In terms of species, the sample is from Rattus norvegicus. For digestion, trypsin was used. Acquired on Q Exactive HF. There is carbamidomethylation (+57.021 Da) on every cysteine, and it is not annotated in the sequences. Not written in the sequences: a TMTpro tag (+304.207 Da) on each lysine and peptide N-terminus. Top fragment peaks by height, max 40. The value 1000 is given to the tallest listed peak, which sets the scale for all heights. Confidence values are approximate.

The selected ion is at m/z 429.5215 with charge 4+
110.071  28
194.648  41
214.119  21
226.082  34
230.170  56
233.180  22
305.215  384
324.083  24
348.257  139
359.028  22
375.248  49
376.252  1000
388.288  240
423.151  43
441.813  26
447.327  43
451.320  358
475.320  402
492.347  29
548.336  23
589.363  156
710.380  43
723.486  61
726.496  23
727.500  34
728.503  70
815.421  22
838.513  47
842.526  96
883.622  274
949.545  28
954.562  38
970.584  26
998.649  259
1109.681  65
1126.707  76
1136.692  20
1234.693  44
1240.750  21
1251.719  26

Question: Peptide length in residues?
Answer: 7 residues long.

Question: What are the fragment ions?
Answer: 451.32: y1 +K, 883.62: y2 +K, 998.65: y3 +D, 1126.71: y4 +Q, 1240.75: y5 +N, 376.25: b1 +A, 475.32: b2 +V, 589.36: b3 +N, 1109.68: y4-NH3, 815.42: b5-NH3, 348.26: a1, 447.33: a2, 214.12: int(VN), 548.34: int(DK), 305.22: whole tag

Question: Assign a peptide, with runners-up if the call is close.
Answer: AVNQDKK
P(correct): 99%
Not ruled out: nothing close

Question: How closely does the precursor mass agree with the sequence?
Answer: A theoretical m/z of 429.5213 puts the error at +0.6 ppm.